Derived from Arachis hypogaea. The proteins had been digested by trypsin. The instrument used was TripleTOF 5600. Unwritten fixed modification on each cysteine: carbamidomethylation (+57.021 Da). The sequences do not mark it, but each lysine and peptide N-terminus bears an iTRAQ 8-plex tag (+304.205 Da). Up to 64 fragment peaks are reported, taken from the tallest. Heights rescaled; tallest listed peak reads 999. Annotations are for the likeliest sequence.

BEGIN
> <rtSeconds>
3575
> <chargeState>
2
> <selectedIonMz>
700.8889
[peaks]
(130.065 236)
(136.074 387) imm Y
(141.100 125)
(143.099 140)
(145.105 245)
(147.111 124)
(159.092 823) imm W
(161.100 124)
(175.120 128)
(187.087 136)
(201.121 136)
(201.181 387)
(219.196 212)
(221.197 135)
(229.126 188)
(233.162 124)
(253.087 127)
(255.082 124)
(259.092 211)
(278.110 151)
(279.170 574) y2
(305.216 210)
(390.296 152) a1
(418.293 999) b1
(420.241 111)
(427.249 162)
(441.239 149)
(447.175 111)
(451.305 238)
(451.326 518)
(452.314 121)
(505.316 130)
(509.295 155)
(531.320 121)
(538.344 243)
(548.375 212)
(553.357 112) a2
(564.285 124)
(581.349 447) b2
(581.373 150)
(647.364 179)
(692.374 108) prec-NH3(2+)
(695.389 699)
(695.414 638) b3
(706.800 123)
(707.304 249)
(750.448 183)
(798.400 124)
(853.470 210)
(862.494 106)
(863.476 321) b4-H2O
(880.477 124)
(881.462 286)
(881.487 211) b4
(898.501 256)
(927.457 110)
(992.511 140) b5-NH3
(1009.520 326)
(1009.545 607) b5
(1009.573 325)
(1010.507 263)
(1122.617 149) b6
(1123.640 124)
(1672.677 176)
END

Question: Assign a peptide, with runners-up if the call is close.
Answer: {"IYNWQIFL": 0.98}

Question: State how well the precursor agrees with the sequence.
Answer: Referenced to the computed m/z of 700.8976, the error is -12.4 ppm.